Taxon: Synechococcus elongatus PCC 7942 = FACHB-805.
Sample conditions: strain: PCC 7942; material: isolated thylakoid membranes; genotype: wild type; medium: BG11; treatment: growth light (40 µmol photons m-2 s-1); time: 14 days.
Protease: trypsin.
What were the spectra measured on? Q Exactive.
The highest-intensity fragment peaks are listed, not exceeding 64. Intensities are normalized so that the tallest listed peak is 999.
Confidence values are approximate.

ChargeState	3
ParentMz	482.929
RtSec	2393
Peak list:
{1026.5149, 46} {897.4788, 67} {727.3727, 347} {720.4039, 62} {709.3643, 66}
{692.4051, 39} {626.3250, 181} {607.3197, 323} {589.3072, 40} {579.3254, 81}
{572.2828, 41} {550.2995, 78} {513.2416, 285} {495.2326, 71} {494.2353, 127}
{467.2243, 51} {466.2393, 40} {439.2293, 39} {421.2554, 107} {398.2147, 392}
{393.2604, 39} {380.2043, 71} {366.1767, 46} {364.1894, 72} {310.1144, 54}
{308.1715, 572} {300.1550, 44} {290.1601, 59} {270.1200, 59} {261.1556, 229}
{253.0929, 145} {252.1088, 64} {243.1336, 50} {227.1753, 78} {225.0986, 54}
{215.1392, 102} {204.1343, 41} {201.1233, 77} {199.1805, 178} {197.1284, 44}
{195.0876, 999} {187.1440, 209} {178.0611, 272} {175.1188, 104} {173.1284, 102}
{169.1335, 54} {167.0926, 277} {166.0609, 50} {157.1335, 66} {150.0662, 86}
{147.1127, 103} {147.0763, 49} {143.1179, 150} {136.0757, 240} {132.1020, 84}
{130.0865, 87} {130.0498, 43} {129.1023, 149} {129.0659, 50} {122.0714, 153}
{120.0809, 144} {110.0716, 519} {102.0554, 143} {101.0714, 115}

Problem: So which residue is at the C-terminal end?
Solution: Residue: lysine (K).

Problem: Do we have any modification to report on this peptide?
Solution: No, none to report.

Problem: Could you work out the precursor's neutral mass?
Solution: The m/z less the proton mass (1.00728), all multiplied by 3, is 1445.765 Da.

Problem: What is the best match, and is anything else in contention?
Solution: GHLIEGITLDHGGK 0.99

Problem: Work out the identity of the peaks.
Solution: 102.0554 immonium E, 110.0716 immonium H, 129.1023 y1-H2O, 130.0865 y1-NH3, 147.1127 y1, 167.0926 a2, 187.1440 internal IT-CO, 195.0876 b2, 197.1284 internal IT-H2O, 199.1805 internal LI-CO, 204.1343 y2, 215.1392 internal IT, 225.0986 internal DH-CO, 227.1753 internal LI, 243.1336 internal IE, 252.1088 internal HGG, 253.0929 internal DH, 261.1556 y3, 290.1601 b3-H2O, 300.1550 internal IEG, 308.1715 b3, 310.1144 internal DHG, 364.1894 y7(2+), 366.1767 internal LDH, 380.2043 y4-H2O, 393.2604 a4, 398.2147 y4, 421.2554 b4, 467.2243 internal TLDH, 495.2326 y5-H2O, 513.2416 y5, 550.2995 b5, 579.3254 a6, 589.3072 b6-H2O, 607.3197 b6, 626.3250 y6, 692.4051 a7, 709.3643 y7-H2O, 720.4039 b7, 727.3727 y7, 897.4788 y9, 1026.5149 y10

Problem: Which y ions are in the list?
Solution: y1, y2, y3, y4, y5, y6, y7, y9 and y10.

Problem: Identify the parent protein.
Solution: Nucleotide binding protein, PINc (SEA0005, Q935Z1), residues 65 to 78; it is shared, with other genes numbering 1.

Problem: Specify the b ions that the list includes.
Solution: b2, b3, b4, b5, b6 and b7.

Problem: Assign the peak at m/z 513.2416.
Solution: m/z 513.2416 corresponds to y5, i.e. the last 5 residues (DHGGK), charge 1+.